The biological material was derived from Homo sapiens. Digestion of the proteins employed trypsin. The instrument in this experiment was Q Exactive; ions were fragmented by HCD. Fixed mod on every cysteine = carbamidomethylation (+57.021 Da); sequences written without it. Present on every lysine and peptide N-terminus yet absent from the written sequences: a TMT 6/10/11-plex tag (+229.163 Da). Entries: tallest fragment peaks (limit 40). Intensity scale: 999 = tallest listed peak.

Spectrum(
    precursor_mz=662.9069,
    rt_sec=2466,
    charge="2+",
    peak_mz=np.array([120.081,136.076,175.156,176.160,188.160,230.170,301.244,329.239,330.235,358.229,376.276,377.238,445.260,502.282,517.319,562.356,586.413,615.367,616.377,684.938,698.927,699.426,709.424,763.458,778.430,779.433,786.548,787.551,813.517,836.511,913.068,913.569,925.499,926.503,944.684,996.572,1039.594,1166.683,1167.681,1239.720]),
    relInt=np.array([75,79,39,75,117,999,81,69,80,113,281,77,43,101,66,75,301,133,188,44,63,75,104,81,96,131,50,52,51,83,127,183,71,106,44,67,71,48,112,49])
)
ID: VSTVFWK (confidence 99%)
Modified residues: only the fixed ones
Calculated monoisotopic mass: 1323.7957 Da
Mass error: +2.7 ppm
Matched intensity: 40%
Backbone bonds with an ion: 5 of 6
Species: Homo sapiens
Precursor neutral mass: 1323.799 Da
Order not shown by the fragments: S2-T3
Identified fragments:
- 120.081: immonium F
- 230.170: cleaved tag
- 301.244: a1
- 329.239: b1
- 376.276: y1
- 517.319: b3
- 562.356: y2
- 709.424: y3
- 763.458: b5
- 996.572: y6